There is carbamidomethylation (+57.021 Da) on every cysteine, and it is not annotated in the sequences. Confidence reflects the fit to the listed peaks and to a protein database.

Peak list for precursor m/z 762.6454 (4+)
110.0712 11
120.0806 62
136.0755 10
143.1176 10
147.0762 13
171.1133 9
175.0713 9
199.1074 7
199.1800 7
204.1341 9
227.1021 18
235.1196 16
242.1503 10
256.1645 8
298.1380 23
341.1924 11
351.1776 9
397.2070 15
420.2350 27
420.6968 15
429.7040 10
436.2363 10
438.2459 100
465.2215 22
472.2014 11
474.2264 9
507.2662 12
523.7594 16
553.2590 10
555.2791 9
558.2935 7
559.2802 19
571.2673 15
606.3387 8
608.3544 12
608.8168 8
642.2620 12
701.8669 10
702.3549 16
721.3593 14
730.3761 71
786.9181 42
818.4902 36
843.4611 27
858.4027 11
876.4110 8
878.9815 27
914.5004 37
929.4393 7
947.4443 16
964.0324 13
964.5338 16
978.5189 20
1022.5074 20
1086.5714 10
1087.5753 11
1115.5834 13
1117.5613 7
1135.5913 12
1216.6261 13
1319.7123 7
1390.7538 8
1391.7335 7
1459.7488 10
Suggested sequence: SSPEAVTGFSSAVAALLGSVTHCPLGIPHGK
Confidence: 99%
Mods: only the fixed ones | Formula: C134H215N37O42S | Theoretical neutral mass: 3046.5546 Da | Error: -0.7 ppm | Source protein: HEAT repeat-containing protein 5A (Heatr5a, Q5PRF0) | Location: 499-529 | Taxon: Mus musculus | Neutral mass: 3046.552 Da | Order taken from the database: P3-A5, T7-F9, S10-A12, S19-V20, P24-L25, G26-I27, G30-K31
Fragment matches:
mz,ion
110.0712,immonium H
120.0806,immonium F
143.1176,internal AV-CO
147.0762,a2
171.1133,internal AV
175.0713,b2
199.1074,internal PE-CO
204.1341,y2
227.1021,internal PE
235.1196,internal PH
242.1503,internal AVA
256.1645,internal AAL
298.1380,internal PEA
341.1924,y3
397.2070,internal PEAV
420.2350,y4-H2O
438.2459,y4
472.2014,b5
553.2590,b6-H2O
555.2791,internal PEAVTG
558.2935,y10^2
571.2673,b6
608.3544,y6
608.8168,y11^2
701.8669,y13^2
730.3761,y14^2
786.9181,y15^2
818.4902,y8
843.4611,y16^2
858.4027,b9-H2O
876.4110,b9
878.9815,y17^2
914.5004,y18^2
964.0324,y19^2
964.5338,y19^2 isotope
978.5189,y9
1086.5714,y22^2
1115.5834,y10
1216.6261,y11
1459.7488,y14

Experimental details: Taxonomy: Mus musculus. The digest was prepared with trypsin. Recorded with HCD fragmentation (instrument: Orbitrap Exploris 480).